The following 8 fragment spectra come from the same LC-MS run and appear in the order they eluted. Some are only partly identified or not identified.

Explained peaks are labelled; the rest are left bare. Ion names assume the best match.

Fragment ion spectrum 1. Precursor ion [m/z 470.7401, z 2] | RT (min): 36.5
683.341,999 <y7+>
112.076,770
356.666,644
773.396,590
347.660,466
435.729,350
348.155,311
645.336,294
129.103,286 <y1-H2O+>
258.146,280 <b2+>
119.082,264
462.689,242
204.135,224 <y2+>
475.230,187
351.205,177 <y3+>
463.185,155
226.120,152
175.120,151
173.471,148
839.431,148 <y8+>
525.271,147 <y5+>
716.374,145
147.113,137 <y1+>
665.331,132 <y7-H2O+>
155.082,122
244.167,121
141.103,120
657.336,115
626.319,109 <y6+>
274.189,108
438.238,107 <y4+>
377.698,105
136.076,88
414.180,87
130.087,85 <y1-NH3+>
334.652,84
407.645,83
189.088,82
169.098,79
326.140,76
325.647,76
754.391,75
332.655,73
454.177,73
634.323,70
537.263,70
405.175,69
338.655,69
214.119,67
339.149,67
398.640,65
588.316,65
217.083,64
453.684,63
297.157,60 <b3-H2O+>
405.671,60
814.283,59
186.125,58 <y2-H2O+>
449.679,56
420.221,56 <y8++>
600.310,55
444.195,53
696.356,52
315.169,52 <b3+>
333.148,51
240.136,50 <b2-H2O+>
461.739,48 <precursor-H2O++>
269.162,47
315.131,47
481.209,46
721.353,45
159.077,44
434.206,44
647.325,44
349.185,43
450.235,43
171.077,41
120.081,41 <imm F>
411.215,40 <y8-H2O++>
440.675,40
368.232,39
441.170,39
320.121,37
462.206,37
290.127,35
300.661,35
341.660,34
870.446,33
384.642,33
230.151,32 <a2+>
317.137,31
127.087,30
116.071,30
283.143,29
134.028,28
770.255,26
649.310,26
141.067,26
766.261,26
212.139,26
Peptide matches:
1) TK[Formyl]GTSSFGK	fair, 80%
2) [Formyl]-TKGTSSFGK	speculative, 5%

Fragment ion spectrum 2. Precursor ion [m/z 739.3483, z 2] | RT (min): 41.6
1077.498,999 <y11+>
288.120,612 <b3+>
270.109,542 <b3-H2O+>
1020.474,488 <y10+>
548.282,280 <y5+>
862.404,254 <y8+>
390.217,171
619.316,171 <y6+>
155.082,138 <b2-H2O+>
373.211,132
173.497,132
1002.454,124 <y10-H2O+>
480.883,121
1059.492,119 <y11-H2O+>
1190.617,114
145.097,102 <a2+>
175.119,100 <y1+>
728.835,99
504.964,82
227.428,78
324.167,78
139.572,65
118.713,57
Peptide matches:
1) ATDLGGTS[Formyl]QAGTSQR	good, 85%
2) other	speculative, 15%

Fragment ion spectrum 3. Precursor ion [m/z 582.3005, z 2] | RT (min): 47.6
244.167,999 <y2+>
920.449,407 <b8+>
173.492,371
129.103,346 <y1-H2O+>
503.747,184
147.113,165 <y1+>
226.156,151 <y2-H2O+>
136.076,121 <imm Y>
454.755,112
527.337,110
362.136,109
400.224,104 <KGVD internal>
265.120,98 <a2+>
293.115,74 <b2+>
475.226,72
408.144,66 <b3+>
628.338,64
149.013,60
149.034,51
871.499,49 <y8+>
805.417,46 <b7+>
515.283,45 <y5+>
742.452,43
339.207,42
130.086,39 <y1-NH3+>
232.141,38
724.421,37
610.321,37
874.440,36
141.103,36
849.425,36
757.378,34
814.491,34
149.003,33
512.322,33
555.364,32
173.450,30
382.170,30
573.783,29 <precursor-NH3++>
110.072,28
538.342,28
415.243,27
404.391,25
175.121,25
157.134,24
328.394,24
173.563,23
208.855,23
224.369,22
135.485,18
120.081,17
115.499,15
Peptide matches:
1) YES[Formyl]LKGVDPK	fair, 80%
2) [Formyl]-YESLKGVDPK	speculative, 5%
3) other	speculative, 15%

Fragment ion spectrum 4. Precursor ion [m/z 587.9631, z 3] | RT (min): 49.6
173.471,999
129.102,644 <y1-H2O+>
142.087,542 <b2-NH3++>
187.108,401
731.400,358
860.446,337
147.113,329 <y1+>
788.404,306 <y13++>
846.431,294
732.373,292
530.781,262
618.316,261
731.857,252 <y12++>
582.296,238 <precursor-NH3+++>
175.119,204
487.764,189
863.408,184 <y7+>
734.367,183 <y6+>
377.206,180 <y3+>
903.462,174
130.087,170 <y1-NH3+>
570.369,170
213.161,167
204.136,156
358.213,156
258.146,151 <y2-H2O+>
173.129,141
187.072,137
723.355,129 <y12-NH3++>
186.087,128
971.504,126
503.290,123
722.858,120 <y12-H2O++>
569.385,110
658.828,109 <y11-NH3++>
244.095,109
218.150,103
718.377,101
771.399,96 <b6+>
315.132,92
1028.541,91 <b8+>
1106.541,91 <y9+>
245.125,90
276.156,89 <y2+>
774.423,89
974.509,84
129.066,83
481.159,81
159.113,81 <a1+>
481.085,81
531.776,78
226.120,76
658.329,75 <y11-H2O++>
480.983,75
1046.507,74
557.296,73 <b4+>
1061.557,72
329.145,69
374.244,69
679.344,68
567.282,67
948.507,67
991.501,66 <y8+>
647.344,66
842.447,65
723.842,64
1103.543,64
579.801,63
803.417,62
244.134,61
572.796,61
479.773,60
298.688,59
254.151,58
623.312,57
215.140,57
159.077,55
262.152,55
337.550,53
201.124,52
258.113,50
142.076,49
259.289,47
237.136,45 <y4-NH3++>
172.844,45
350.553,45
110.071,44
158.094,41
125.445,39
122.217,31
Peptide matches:
1) K[Carboxymethyl]IEQVDKEDEITEK	fair, 75%
2) other	speculative, 25%

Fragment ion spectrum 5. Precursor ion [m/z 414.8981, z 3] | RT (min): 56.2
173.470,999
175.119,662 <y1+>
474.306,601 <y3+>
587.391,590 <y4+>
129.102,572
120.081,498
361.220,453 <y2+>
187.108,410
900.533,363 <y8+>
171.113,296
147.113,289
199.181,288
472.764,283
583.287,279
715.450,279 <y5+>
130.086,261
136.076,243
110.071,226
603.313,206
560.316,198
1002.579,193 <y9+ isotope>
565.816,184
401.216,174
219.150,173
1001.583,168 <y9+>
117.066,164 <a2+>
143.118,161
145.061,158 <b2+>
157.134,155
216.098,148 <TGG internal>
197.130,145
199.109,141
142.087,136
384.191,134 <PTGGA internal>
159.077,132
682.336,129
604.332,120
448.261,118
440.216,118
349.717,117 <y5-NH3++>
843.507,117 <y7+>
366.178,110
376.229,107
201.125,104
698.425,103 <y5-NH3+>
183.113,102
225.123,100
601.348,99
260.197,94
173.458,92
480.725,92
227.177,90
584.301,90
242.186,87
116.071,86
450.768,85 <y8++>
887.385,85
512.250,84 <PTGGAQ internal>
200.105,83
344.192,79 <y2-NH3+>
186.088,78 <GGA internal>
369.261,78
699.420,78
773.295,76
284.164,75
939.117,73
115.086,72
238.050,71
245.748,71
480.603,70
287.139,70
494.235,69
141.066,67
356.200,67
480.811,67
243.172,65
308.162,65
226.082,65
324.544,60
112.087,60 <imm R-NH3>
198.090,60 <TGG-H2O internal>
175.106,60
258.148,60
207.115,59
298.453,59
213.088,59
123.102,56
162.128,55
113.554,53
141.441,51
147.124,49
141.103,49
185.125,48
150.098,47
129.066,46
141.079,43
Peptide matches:
1) GSPTGGAQLLK[Carboxymethyl]R	fair, 75%
2) other	speculative, 25%

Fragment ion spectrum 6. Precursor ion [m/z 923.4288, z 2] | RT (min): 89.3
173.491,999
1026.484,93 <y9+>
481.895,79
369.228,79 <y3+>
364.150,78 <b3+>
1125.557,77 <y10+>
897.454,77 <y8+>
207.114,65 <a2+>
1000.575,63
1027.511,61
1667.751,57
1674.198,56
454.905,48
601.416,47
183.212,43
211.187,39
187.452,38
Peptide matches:
1) SFEVEEVETPNS[Formyl]TPPR	speculative, 20%
2) SFEVEEVETPNST[Formyl]PPR	speculative, 10%
3) SFEVEEVET[Formyl]PNSTPPR	speculative, 10%
4) other	tentative, 60%

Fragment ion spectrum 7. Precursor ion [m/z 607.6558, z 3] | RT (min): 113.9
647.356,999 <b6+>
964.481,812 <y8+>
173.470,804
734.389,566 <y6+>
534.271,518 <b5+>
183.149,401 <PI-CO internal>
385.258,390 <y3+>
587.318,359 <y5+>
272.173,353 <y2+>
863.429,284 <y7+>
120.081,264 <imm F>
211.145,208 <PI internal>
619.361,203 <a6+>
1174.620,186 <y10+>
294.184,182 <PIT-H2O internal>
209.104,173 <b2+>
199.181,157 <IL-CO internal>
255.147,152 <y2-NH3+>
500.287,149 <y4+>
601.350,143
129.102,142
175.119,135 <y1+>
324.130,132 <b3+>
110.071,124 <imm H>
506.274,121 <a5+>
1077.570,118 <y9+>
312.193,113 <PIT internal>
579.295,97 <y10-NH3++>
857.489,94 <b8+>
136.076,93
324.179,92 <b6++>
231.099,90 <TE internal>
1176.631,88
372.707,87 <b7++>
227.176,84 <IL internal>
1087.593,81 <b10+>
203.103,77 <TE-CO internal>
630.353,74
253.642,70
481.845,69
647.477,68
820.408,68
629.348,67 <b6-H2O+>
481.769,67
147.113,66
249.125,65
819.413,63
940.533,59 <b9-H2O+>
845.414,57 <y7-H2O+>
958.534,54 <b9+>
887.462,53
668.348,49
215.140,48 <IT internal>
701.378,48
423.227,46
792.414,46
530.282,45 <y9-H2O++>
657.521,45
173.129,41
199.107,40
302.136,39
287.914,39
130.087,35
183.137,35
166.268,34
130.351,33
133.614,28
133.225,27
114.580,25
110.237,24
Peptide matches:
1) HAS[Formyl]PILPITEFSDIPR	good, 85%
2) other	speculative, 15%

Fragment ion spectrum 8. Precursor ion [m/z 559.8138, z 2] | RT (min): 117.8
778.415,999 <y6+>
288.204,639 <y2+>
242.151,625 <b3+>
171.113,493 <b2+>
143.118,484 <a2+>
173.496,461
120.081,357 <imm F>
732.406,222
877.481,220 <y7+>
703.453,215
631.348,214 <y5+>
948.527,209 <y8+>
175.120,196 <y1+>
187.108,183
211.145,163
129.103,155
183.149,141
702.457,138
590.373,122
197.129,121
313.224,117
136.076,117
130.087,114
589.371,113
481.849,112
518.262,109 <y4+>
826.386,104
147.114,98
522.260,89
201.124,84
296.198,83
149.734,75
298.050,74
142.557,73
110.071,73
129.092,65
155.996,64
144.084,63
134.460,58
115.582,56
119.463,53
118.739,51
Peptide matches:
1) GLAVFIS[Formyl]DIR	good, 90%

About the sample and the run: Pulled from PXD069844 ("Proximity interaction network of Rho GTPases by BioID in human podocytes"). The biological source of the sample is Homo sapiens. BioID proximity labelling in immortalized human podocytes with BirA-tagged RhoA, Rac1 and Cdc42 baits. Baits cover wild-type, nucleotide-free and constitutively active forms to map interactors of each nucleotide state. Conditions of this sample: material: immortalized podocytes, streptavidin pulldown; treatment: BioID bait Cdc42; genotype: wild type. The digest was prepared with trypsin. For these measurements the instrument was Orbitrap Fusion.